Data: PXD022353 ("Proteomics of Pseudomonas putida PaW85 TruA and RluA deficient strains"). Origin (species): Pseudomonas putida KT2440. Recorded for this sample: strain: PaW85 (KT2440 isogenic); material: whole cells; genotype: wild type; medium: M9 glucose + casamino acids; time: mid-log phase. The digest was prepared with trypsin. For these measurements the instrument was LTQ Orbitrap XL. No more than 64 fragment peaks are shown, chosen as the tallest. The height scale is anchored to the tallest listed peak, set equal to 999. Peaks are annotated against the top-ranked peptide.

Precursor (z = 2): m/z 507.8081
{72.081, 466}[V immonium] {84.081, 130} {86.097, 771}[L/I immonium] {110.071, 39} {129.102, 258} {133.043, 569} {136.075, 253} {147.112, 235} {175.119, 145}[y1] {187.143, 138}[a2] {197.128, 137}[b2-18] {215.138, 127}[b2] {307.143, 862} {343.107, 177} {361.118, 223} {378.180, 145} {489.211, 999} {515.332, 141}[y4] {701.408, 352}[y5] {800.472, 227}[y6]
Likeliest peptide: LTVWQLVR
Reliability: 99%
Could also be: none
Chemical formula: C48H79N13O11 | Calculated mass: 1013.6022 Da | Precursor error: -0.5 ppm | Share of listed intensity explained: 39% | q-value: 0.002 | Protein: Magnesium transporter MgtE (mgtE, Q88EJ1) | Location: 82-89 | Taxon: Pseudomonas putida